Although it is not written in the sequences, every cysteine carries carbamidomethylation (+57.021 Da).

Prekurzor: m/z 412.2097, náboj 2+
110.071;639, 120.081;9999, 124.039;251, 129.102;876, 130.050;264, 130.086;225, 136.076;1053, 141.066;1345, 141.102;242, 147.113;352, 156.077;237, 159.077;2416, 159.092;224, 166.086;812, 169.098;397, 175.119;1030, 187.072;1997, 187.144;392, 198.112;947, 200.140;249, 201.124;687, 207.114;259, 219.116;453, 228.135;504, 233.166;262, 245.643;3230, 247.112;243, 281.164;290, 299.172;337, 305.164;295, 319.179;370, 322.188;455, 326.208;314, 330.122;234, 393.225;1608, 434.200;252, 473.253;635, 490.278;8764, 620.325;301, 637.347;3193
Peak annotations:
  175.12 y1
  322.19 y2
  393.23 y3
  490.28 y4
  245.64 y4++
  637.35 y5
  319.18 y5++
  187.07 b2
  305.16 y2-NH3
  473.25 y4-NH3
  620.33 y5-NH3
  159.08 a2
  141.10 int PA-CO
  169.10 int PA
  120.08 F immonium
Putative peptide: GEFPAFR
How sure: confident
Could also be: none close
Mods: none
Formula: C39H54N10O10
Precursor mass error: +2.9 ppm
Matched intensity: 75%
Bond coverage: 5 of 6
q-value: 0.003
Protein: Vitellogenin 2 (vtg2, Q1MTC4)
Protein positions: 1250-1256
Precursor neutral mass: 822.405 Da
Cleavage: one end was not made by the enzyme

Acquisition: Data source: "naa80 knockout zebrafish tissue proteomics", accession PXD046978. Biological source: Danio rerio. The sample: material: gut; genotype: wild type. The peptides come from proteins digested with trypsin. Fragment spectra were generated by HCD and measured on Orbitrap Exploris 480.